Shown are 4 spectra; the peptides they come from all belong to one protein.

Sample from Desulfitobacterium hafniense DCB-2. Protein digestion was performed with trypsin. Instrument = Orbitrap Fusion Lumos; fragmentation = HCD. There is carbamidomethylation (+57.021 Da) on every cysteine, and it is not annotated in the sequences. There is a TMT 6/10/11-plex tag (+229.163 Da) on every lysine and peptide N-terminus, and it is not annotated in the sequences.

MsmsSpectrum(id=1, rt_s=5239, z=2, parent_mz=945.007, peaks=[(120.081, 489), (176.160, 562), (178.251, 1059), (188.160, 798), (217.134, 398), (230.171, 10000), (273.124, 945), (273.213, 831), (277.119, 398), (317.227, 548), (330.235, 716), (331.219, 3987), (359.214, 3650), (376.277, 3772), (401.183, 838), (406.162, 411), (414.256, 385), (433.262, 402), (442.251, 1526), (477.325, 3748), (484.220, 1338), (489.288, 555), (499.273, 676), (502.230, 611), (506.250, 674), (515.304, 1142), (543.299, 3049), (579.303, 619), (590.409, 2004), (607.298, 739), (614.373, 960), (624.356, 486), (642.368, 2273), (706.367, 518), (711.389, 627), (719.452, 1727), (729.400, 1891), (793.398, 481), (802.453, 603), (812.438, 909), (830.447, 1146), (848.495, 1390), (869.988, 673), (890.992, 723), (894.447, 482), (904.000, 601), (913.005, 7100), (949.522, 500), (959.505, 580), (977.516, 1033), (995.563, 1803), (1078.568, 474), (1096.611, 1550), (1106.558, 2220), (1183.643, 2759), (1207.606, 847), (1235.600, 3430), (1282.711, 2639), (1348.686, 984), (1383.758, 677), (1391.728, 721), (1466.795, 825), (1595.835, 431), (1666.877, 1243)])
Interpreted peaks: intact tag 230.171; parent-CH4SO++ 913.005; a1 331.219; y1 376.277; y2 477.325; b1 359.214; b9-CH4SO 1235.600; b3-CH4SO 543.299; y8 1183.643; y9 1282.711; b4-CH4SO 642.368; b8-CH4SO 1106.558; y3 590.409; b5-CH4SO 729.400; y6 995.563; y4 719.452; y7 1096.611; b2-CH4SO 442.251; y5 848.495; b6-CH4SO 830.447; b7-CH4SO 977.516; b10-CH4SO 1348.686; y11-CH4SO 1466.795; b3 607.298; y10 1383.758; b2 506.250; a3 579.303; b4 706.367; imm(F) 120.081; b6 894.447; b5 793.398; FEE internal 406.162
Match: Q[+0.9840]M[+15.9949]TVSTFEEITK (99%)

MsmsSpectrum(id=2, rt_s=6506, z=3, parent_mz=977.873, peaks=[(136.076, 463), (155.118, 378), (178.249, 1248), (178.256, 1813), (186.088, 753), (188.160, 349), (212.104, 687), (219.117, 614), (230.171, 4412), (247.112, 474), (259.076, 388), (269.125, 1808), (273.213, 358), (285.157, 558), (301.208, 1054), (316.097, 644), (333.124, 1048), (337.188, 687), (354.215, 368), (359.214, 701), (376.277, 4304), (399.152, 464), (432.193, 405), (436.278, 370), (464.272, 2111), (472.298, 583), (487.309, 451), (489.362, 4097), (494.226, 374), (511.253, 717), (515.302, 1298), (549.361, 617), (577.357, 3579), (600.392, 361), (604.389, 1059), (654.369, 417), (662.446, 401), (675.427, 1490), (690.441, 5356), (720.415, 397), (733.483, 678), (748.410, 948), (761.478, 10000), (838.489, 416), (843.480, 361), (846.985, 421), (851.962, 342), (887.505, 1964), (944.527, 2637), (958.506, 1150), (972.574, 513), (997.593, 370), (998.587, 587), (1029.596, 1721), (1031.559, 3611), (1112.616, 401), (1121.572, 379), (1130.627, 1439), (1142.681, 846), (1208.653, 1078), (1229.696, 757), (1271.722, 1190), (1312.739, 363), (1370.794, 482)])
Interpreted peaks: b5 761.478; b4 690.441; intact tag 230.171; y1 376.277; y2 489.362; y8 1031.559; b3 577.357; y7 944.527; b2 464.272; y6 887.505; PNG internal 269.125; b8 1029.596; y4 675.427; y9 1130.627; b10 1271.722; y3 604.389; b1 301.208; GQM[+15.9949] internal 333.124; b9 1142.681; y10 1229.696; GQ internal 186.088; PNGLQ[+0.9840] internal 511.253; PN internal 212.104; a5 733.483; a3 549.361; M[+15.9949]V-CO internal 219.117; NGL internal 285.157; b7 972.574; b11 1370.794; M[+15.9949]V internal 247.112; PDAD internal 399.152; imm(Y) 136.076; VGQM[+15.9949] internal 432.193; a4 662.446; y9-H2O 1112.616; a2 436.278; y11-CH4SO 1312.739; a1 273.213
Match: AYILAPNGLQ[+0.9840]VGQM[+15.9949]VVSGPDADIK (99%)

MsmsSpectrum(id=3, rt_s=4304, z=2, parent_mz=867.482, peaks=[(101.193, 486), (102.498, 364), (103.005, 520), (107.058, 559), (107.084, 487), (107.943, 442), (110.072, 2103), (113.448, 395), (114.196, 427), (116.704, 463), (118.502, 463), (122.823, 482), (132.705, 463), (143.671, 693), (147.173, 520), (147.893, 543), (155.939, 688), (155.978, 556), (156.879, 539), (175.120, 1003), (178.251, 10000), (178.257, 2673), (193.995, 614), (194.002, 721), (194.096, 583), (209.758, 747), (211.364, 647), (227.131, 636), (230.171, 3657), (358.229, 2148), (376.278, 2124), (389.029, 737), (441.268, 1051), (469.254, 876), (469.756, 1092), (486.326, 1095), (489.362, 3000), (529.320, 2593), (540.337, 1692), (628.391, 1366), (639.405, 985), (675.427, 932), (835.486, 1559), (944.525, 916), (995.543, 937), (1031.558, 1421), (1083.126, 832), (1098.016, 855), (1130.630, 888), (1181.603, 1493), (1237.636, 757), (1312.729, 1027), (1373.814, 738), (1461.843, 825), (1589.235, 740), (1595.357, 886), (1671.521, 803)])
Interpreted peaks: intact tag 230.171; y2 489.362; b1 358.229; y1 376.278; b3-CH4SO 540.337; parent-CH4SO++ 835.486; b10-CH4SO 1181.603; y8 1031.558; b2-CH4SO 441.268; y11-CH4SO 1312.729; b4-CH4SO 639.405; b8-CH4SO 995.543; y4 675.427; y9 1130.630
Match: QM[+15.9949]VVSGPDADIK (99%)

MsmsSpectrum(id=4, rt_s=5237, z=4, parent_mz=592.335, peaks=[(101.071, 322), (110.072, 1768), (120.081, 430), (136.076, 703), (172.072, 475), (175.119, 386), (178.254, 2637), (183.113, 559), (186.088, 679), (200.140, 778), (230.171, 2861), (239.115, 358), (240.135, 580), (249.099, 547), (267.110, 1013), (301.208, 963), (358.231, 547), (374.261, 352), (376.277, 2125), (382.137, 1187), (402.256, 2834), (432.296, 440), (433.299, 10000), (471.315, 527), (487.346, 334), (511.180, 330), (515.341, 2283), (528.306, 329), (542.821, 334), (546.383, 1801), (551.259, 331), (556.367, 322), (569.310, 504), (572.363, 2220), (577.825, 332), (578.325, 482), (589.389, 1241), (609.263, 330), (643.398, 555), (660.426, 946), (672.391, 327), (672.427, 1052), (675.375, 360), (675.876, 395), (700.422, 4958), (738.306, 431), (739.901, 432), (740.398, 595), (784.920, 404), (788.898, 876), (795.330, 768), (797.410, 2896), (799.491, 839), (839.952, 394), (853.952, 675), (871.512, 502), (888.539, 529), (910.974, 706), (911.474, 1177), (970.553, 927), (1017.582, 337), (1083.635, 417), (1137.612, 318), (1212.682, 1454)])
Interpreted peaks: y2 433.299; b5 700.422; b13++ 797.410; intact tag 230.171; b2 402.256; b3 515.341; b4 572.363; y1 376.277; y3 546.383; imm(H) 110.072; b10 1212.682; HEN[+0.9840] internal 382.137; b15++ iso1 911.474; a5 672.427; EH internal 267.110; b1 301.208; y4 660.426; b8 970.553; b13-NH3++ 788.898; b6 799.491; b15++ 910.974; GQ internal 186.088; b14++ 853.952; b12++ iso1 740.398; y4-NH3 643.398; EH-H2O internal 249.099; y6 888.539; y8-NH3++ 569.310; y6-NH3 871.512; GN internal 172.072; b12++ 739.901; b9 1083.635; b11++ iso1 675.876; b11++ 675.375; EH-CO internal 239.115; a2 374.261; y7 1017.582; a3 487.346; y8++ 577.825; EHEN[+0.9840] internal 511.180; imm(Q) 101.071; y8-NH3 1137.612
Match: ATIGQVGNLEHEN[+0.9840]INIGK (98%)

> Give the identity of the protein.
Large ribosomal subunit protein uL2 (rplB, B8G1W9).

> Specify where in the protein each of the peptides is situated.
QMTVSTFEEITK (15-26), AYILAPNGLQVGQMVVSGPDADIK (102-125), QMVVSGPDADIK (114-125), ATIGQVGNLEHENINIGK (190-207).

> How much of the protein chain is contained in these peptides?
They cover 20% of the protein, 54 of its 276 residues.